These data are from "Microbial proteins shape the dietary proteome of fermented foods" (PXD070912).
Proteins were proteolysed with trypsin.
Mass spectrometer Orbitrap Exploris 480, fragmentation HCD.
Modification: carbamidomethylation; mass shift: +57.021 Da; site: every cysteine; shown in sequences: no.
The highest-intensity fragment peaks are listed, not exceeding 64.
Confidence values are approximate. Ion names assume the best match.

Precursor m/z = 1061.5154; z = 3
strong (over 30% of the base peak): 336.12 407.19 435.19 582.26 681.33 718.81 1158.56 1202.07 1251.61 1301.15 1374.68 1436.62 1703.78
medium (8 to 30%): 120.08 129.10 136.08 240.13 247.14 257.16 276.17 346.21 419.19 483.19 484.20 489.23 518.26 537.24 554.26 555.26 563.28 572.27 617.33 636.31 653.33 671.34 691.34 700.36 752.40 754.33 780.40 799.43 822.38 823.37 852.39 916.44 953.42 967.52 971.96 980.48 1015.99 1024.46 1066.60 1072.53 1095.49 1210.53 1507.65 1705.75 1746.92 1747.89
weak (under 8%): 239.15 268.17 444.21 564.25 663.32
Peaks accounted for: y23++ (1202.07), y24++ (1251.61), y16 (1703.78), y13 (1436.62), b3 (336.12), y25++ (1301.15), y26++ (1374.68), b6 (681.33), b5 (582.26), a4 (407.19), y22++ (1158.56), y13++ (718.81), b4 (435.19), y10 (1095.49), a5 (554.26), y7 (822.38), y14 (1507.65), imm. Y (136.08), y8 (953.42), y17++ (916.44), y9 (1024.46), b7 (780.40), VF internal (247.14), y20++ (1072.53), y19++ (1015.99), a6 (653.33), y16++ (852.39), y11 (1210.53), y6 (691.34), VFV internal (346.21), GDVF internal (419.19), y5 (563.28), QK internal (257.16), y2 (276.17), y14++ (754.33), imm. F (120.08), b17 (1746.92), y18-NH3++ (971.96), y18++ (980.48), a7 (752.40), PVA internal (268.17), b5-H2O (564.25), b6-H2O (663.32)
Ranked matches:
* YGDVFVVSGDLAQKPVAPEDAAMMQSAETR | 0.99
Modifications: none
Chemical formula: C137H216N36O47S2
Intensity explained: 84%
Backbone bonds with an ion: 21 of 29
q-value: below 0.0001
Neutral mass: 3181.524 Da
Order not fixed by the main ion series: Y1-D3, G9-D10, P15-V16, P18-E19, S26-E28, T29-R30